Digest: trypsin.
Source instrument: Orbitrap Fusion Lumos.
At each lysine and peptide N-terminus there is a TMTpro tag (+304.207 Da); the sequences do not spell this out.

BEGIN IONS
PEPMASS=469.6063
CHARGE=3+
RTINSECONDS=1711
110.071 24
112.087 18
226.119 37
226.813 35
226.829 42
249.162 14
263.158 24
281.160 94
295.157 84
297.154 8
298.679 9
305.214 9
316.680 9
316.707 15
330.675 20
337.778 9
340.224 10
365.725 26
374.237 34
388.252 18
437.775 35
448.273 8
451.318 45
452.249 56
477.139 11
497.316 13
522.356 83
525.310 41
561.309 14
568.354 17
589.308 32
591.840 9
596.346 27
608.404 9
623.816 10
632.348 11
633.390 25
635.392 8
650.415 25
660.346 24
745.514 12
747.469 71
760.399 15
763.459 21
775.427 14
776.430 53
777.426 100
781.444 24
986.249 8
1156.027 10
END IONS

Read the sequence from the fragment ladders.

The precursor has m/z 469.6063 and charge 3+, which gives a neutral mass of 1405.797 Da.

Reading from the C-terminal end, the y series starts at water plus a proton (19.018):
y1 451.318: +432.300 = K(+304.21)
y2 522.356: +71.038 = A
y3 650.415: +128.059 = Q
y4 747.469: +97.054 = P
Gap from the last y ion to MH+: 659.34 = an unassigned stretch

b ladder from the N-terminus, baseline proton = 1.007:
b1 452.249: +451.242 = M(+15.99) with the terminal +304.21
b2 589.308: +137.059 = H
b3 660.346: +71.038 = A

M[+15.9949]HAPQAK is the matched peptide, and its calculated mass is 1405.800 Da.

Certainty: 99%
Assigned peaks: 110.07 (imm H), 226.12 (int(PQ)), 295.16 (b2^2), 297.15 (int(APQ)), 305.21 (cleaved tag), 330.68 (b3^2), 365.73 (y4-NH3^2), 374.24 (y4^2), 448.27 (parent-CH4SO^3), 451.32 (y1), 452.25 (b1), 522.36 (y2), 525.31 (b2-CH4SO), 561.31 (a2), 589.31 (b2), 596.35 (b3-CH4SO), 632.35 (a3), 633.39 (y3-NH3), 650.42 (y3), 660.35 (b3), 747.47 (y4)